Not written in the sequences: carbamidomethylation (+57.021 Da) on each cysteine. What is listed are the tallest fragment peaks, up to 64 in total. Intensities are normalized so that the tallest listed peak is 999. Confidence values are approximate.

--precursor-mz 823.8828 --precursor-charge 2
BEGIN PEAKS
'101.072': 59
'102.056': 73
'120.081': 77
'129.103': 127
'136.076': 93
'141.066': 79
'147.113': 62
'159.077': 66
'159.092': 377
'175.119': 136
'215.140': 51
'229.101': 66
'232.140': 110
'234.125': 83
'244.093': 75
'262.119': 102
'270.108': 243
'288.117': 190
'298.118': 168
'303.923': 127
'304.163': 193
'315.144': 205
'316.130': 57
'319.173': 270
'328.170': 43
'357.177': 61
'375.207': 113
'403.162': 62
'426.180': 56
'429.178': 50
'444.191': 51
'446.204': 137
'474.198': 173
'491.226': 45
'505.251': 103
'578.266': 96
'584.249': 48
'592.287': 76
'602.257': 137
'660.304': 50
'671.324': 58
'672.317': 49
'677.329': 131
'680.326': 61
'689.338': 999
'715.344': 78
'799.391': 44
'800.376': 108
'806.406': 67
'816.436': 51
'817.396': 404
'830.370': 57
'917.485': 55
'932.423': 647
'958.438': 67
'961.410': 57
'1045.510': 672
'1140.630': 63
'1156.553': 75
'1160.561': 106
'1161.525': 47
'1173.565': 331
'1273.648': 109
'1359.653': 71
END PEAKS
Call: ASEWQLDQPSWSGR
Estimated confidence: high, 99%
Next best: none in contention
Modifications: none | Error: +1.6 ppm | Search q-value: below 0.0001 | Source protein: Adaptin ear-binding coat-associated protein 2 (Necap2, Q9D1J1) | Protein positions: 32-45 | Measured neutral mass: 1645.751 Da
Labelled peaks: 175.119 y1; 232.140 y2; 319.173 y3; 505.251 y4; 592.287 y5; 689.338 y6; 817.396 y7; 932.423 y8; 1045.510 y9; 1173.565 y10; 1359.653 y11; 680.326 y11++; 159.077 b2; 288.117 b3; 474.198 b4; 602.257 b5; 715.344 b6; 830.370 b7; 958.438 b8; 671.324 y6-H2O; 672.317 y6-NH3; 799.391 y7-H2O; 800.376 y7-NH3; 141.066 b2-H2O; 270.108 b3-H2O; 584.249 b5-H2O; 446.204 a4; 244.093 int(DQ); 298.118 int(EW-H2O); 315.144 int(WQ); 316.130 int(EW); 357.177 int(QLD); 403.162 int(SEW); 426.180 int(EWQ-H2O); 444.191 int(EWQ); 101.072 imm Q; 102.056 imm E; 159.092 imm W

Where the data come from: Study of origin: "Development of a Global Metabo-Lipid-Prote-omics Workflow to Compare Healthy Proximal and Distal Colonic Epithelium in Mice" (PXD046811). The sample is from Mus musculus. Conditions of this sample: genotype: wild type; health: healthy. Peptides were produced with trypsin as the protease. Note that the data were acquired on Q Exactive HF-X with HCD fragmentation.